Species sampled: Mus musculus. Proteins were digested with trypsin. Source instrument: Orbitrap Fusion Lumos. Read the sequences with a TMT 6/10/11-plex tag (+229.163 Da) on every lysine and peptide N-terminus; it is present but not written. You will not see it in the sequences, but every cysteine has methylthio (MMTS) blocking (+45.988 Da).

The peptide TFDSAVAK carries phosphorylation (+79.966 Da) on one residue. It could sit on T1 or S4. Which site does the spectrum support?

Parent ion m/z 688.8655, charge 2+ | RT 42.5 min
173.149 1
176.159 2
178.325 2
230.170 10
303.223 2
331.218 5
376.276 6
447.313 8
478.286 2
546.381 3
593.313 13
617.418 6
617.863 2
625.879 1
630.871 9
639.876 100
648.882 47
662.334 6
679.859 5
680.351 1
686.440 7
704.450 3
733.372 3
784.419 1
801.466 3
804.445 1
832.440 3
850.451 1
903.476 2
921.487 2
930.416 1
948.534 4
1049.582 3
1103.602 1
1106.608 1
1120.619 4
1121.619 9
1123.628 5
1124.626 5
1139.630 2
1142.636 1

Site: S4. Peptide: TFDS[+79.9663]AVAK. There is a fit between b1 at 331.218, b2 at 478.286 and b3 at 593.313 and S4, and none between b1 at 331.218, b2 at 478.286 and b3 at 593.313 and T1.

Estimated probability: 0.99
Fragment annotation: 230.170: tag ion; 303.223: a1; 331.218: b1; 376.276: y1; 447.313: y2; 478.286: b2; 546.381: y3; 593.313: b3; 617.418: y4; 639.876: parent-H3PO4++; 662.334: b4-H3PO4; 679.859: parent-H2O++; 680.351: parent-NH3++; 686.440: y5-H3PO4; 733.372: b5-H3PO4; 784.419: y5; 801.466: y6-H3PO4; 832.440: b6-H3PO4; 903.476: b7-H3PO4; 930.416: b6; 948.534: y7-H3PO4